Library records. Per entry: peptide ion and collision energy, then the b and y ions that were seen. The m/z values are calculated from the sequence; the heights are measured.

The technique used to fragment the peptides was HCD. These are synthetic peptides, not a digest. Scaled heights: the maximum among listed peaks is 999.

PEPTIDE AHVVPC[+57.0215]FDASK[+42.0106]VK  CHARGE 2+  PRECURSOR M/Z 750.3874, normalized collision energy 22
147.11 20 y1
209.10 230 b2
308.17 450 b3
407.24 669 b4
547.27 30 y9(2+)
574.36 30 y5
677.33 10 b12(2+)
714.87 40 y12(2+)
836.45 10 y7
926.42 20 b8
996.48 20 y8
1093.53 999 y9
1192.60 240 y10
1254.59 20 b11
1291.67 170 y11
1353.66 30 b12

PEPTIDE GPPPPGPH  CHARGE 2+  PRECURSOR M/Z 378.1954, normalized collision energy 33
155.08 470 b2
156.08 250 y1
204.11 30 y4(2+)
252.13 140 b3
252.63 210 y5(2+)
253.13 250 y2
301.16 180 y6(2+)
310.15 140 y3
349.19 150 b4
407.20 569 y4
446.24 30 b5
503.26 100 b6
504.26 999 y5
601.31 160 y6

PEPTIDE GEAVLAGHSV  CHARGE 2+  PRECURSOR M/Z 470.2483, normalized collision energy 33
187.07 999 b2
205.12 20 y2
258.11 919 b3
292.16 40 y6(2+)
342.18 250 y3
357.18 90 b4
399.20 250 y4
470.24 480 y5
583.32 649 y6
682.39 170 y7
753.43 150 y8

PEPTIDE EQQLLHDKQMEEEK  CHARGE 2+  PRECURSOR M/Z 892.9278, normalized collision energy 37
147.11 509 y1
258.11 565 b2
276.16 415 y2
386.17 999 b3
499.25 471 b4
534.24 170 y4
612.34 94 b5
665.28 584 y5
700.35 113 y11(2+)
793.34 358 y6
828.41 132 y13(2+)
864.42 320 b7
921.43 509 y7
1036.46 415 y8
1173.52 811 y9
1286.60 434 y10

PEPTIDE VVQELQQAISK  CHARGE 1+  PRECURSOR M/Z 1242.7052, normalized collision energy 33
147.11 30 y1
199.14 90 b2
234.14 120 y2
327.20 430 b3
347.23 90 y3
418.27 270 y4
456.25 989 b4
546.32 519 y5
569.33 719 b5
674.38 420 y6
697.39 509 b6
787.47 360 y7
825.45 529 b7
896.48 999 b8
916.51 160 y8
1009.57 190 b9
1044.57 180 y9
1096.60 30 b10
1143.64 30 y10

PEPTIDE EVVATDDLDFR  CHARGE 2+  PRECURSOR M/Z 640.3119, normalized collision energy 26
175.12 40 y1
229.12 519 b2
322.19 240 y2
328.19 220 b3
399.22 70 b4
437.21 80 y3
441.20 60 y7(2+)
476.72 40 y8(2+)
500.27 20 b5
526.26 120 y9(2+)
550.30 80 y4
575.79 10 y10(2+)
665.33 170 y5
730.33 20 b7
780.35 450 y6
881.40 859 y7
952.44 999 y8
1051.51 649 y9

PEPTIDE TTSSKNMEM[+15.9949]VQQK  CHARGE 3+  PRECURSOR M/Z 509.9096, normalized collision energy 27
147.11 30 y1
203.10 220 b2
275.17 20 y2
403.23 30 y3
502.30 40 y4
576.28 60 y9(2+)
619.30 10 b6
619.80 100 y10(2+)
649.33 80 y5
663.31 999 y11(2+)
713.84 180 y12(2+)
778.38 40 y6
909.42 30 y7
1023.46 50 y8

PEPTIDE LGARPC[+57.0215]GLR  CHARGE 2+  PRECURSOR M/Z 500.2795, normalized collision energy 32
171.11 220 b2
175.12 929 y1
242.15 100 b3
288.20 30 y2
301.66 90 y5(2+)
345.22 60 y3
356.68 60 b7(2+)
379.71 40 y6(2+)
398.25 270 b4
413.22 30 b8(2+)
415.23 60 y7(2+)
443.74 90 y8(2+)
505.26 40 y4
602.31 999 y5
655.33 40 b6
712.36 250 b7
825.44 380 b8

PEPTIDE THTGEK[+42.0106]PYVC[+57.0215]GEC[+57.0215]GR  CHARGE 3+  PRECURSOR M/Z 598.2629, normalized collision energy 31
232.14 20 y2
239.11 90 b2
340.16 10 b3
348.67 170 b6(2+)
369.64 90 y6(2+)
392.17 80 y3
397.20 150 b7(2+)
419.17 10 y7(2+)
478.73 70 b8(2+)
521.21 40 y4
526.23 50 b5
549.23 90 y9(2+)
578.24 330 y5
696.33 579 b6
738.27 999 y6
793.38 10 b7
837.33 380 y7
956.45 240 b8
1000.40 80 y8
1055.52 70 b9
1097.45 120 y9

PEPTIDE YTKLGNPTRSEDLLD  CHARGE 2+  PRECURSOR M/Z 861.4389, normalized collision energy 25
247.13 50 y2
265.12 70 b2
360.21 50 y3
393.21 60 b3
506.30 160 b4
563.32 60 b5
677.36 140 b6
681.84 310 b12(2+)
729.38 340 y13(2+)
738.38 599 b13(2+)
779.91 120 y14(2+)
794.92 999 b14(2+)
1045.52 280 y9
1159.56 100 y10
1216.58 340 y11
1329.66 170 y12
1362.66 50 b12

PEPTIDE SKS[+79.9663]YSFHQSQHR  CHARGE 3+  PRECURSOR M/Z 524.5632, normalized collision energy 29
175.12 360 y1
216.13 999 b2
312.18 80 y2
328.17 90 y5(2+)
396.70 430 y6(2+)
440.24 80 y3
470.23 170 y7(2+)
513.75 310 y8(2+)
527.27 719 y4
595.28 929 y9(2+)
655.33 849 y5
792.39 210 y6
939.45 60 y7
1026.49 70 y8